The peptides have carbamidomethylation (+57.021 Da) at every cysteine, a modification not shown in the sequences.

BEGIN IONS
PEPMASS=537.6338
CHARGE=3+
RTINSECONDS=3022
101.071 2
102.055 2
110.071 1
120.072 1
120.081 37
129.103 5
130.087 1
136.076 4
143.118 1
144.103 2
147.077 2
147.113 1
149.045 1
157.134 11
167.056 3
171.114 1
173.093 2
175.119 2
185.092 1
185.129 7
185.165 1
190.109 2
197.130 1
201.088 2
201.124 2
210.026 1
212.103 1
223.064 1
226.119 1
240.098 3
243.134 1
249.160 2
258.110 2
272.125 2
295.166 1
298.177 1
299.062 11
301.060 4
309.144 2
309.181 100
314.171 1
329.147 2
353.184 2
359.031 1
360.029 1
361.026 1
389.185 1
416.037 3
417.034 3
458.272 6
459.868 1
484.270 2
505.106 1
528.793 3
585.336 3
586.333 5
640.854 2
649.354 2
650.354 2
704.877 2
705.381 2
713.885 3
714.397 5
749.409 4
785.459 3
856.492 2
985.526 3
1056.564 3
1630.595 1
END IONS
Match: LAEQLAEAAKQPSVR
How sure: confident
Modified residues: none
Chemical formula: C69H119N21O23
Precursor error: +0.5 ppm
Matched intensity: 24%
Species: Marchantia polymorpha
Explained peaks: 157.134: a2 | 185.129: b2 | 458.272: y4 | 586.333: y5 | 749.409: y14²⁺ | 713.885: y13²⁺ | 528.793: y10²⁺ | 585.336: y11²⁺ | 985.526: y9 | 1056.564: y10 | 785.459: y7 | 102.055: imm E | 175.119: y1 | 101.071: imm Q | 705.381: y13-NH3²⁺ | 856.492: y8 | 640.854: y12-NH3²⁺ | 649.354: y12²⁺ | 329.147: int AEQ | 704.877: y13-H2O²⁺ | 484.270: y9-H2O²⁺ | 272.125: int AEA | 314.171: b3

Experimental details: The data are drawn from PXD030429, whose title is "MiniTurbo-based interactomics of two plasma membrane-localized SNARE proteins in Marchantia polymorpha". Sample: Marchantia polymorpha. Protease used: trypsin. Instrument: Q Exactive; fragmentation: HCD.